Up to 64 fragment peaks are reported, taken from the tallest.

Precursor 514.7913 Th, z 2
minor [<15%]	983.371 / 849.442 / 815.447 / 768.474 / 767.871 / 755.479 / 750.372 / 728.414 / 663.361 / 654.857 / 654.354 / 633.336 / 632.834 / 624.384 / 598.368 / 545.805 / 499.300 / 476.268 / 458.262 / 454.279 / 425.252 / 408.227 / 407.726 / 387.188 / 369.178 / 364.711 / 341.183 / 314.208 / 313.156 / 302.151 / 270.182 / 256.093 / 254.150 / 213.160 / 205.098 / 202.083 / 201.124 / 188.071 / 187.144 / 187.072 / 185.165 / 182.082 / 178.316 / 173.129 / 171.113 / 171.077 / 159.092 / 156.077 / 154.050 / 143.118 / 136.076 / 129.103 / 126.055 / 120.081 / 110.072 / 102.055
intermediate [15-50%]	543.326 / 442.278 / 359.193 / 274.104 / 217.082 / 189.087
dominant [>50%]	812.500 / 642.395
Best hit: SEGIVTPRGL [secure, 99%]
Chemical formula: C44H77N13O15; Error: +1.8 ppm; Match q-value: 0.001; Protein match: Low-density lipoprotein receptor-related protein 2 (LRP2, P98164); Location: 2230-2239; Neutral mass: 1027.568 Da; Specificity: one end was not made by the enzyme
Fragment matches:
E immonium 102.055
y2-18 171.113
int. VT-28 173.129
int. IV-28 185.165
int. EG 187.072
a2 189.087
int. VT 201.124
int. IV 213.160
b2 217.082
b3-18 256.093
int. GIV 270.182
b3 274.104
int. IVT 314.208
a4 359.193
b4-18 369.178
b4 387.188
y4-17 425.252
y4 442.278
int. VTPR 454.279
y5 543.326
y6-18 624.384
y6 642.395
y7 755.479
y8 812.500

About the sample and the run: Source species: Homo sapiens. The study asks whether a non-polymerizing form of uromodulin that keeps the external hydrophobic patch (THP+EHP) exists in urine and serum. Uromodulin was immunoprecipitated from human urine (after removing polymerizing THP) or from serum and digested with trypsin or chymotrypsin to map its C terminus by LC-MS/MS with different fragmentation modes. Sample conditions: method: Orbitrap Fusion Lumos, chymotrypsin digest, EThcD. The proteins had been digested by chymotrypsin. The method of fragmentation was HCD.